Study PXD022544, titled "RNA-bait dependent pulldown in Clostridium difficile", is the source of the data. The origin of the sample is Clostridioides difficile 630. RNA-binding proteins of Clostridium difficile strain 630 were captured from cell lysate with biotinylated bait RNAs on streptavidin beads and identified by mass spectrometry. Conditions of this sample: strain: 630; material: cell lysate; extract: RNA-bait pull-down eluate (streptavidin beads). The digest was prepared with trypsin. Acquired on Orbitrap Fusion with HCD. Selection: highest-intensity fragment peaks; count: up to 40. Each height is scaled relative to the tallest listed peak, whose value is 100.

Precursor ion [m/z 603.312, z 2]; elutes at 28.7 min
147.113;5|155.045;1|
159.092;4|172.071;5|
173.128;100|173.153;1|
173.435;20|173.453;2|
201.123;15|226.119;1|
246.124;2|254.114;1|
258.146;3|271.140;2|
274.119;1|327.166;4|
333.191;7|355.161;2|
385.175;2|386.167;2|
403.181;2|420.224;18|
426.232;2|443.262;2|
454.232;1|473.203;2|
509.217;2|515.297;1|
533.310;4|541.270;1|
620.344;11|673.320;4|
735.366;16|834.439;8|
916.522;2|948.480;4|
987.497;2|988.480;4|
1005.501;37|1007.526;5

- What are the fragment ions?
  y1 +K at 147.113, y2 +W at 333.191, y3 +S at 420.224, y4 +L at 533.310, y5 +S at 620.344, y6 +D at 735.366, y7 +V at 834.439, y8 +N at 948.480, y9 +G at 1005.501, b2 +SI at 201.123, b3 +G at 258.146, b7 at 673.320, y4-H2O at 515.297, y9-H2O at 987.497, y9-NH3 at 988.480, b4-NH3 at 355.161, b5-NH3 at 454.232, a2 at 173.128, int GN at 172.071, int SW-CO at 246.124, int GNV at 271.140, int SW at 274.119, int GNVD at 386.167, int DSLS at 403.181, imm. W at 159.092

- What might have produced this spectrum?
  {"SIGNVDSLSWK": "99%"}

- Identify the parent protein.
  Uncharacterized protein (CD630_11240, Q18AY6), residues 47 to 57.

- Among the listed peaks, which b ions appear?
  b2, b3 and b7.